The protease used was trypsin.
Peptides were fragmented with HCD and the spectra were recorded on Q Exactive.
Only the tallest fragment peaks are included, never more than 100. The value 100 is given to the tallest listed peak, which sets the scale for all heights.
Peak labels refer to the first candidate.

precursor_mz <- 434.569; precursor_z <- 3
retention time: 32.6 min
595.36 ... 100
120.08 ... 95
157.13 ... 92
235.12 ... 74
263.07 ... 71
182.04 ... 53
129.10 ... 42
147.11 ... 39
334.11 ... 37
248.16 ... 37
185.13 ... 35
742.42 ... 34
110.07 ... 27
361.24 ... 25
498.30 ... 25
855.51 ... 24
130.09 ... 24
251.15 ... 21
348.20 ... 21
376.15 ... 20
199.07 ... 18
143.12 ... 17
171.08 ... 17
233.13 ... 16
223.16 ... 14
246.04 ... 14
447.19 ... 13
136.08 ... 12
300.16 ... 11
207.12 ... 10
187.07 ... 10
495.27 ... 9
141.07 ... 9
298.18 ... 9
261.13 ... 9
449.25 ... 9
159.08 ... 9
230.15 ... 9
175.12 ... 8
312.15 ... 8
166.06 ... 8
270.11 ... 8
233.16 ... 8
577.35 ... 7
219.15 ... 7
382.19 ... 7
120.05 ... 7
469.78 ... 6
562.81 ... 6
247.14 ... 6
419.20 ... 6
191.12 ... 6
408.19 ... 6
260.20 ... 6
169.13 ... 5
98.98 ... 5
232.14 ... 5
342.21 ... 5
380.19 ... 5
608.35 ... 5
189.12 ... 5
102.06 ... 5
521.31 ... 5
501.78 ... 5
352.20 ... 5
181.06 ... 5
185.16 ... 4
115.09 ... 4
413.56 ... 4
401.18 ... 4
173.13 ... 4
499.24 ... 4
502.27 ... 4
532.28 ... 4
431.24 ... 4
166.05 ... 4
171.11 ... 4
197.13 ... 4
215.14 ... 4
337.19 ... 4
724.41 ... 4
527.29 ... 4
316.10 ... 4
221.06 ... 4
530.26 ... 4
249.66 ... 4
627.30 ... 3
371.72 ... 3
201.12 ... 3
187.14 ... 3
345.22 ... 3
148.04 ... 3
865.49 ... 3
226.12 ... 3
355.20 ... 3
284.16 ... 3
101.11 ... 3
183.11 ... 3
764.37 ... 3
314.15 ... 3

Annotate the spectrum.
101.11 -> Imm-K, 110.07 -> Imm-H, 120.08 -> Imm-F, 129.10 -> y1-H2O, 130.09 -> y1-NH3, 147.11 -> y1, 157.13 -> a2, 159.08 -> int AD-CO, 185.13 -> b2, 187.07 -> int AD, 187.14 -> int IT-CO, 197.13 -> int IT-H2O, 207.12 -> int PH-CO, 215.14 -> int IT, 223.16 -> int HI-CO, 230.15 -> y2-H2O, 233.13 -> int M[Oxidation]L-CO, 235.12 -> int PH, 248.16 -> y2, 249.66 -> y4^2, 251.15 -> int HI, 261.13 -> int M[Oxidation]L, 263.07 -> int DM[Oxidation], 298.18 -> y5^2, 300.16 -> b3, 334.11 -> int ADM[Oxidation], 348.20 -> int PHI, 352.20 -> int HIT, 361.24 -> y3, 371.72 -> y6^2, 376.15 -> int DM[Oxidation]L, 382.19 -> int FPH, 408.19 -> int M[Oxidation]LF, 419.20 -> a4, 447.19 -> b4, 449.25 -> int PHIT, 469.78 -> y8-CH4SO^2, 495.27 -> int LFPH, 498.30 -> y4, 501.78 -> y8^2, 577.35 -> y5-H2O, 595.36 -> y5, 724.41 -> y6-H2O, 742.42 -> y6, 855.51 -> y7

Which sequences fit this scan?
LADM[Oxidation]LFPHITK
Probability correct: 0.99
Next best: none found

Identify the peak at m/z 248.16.
The ion observed at m/z 248.16 is y2. It represents the last 2 residues (TK), charge 1+.

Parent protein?
Glutamate--tRNA ligase (gltX, A3DD54, Acetivibrio thermocellus), residues 6 to 16.

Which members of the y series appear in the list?
y1, y2, y3, y4, y5, y6, y7 and y8.

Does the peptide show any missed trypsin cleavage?
None were missed.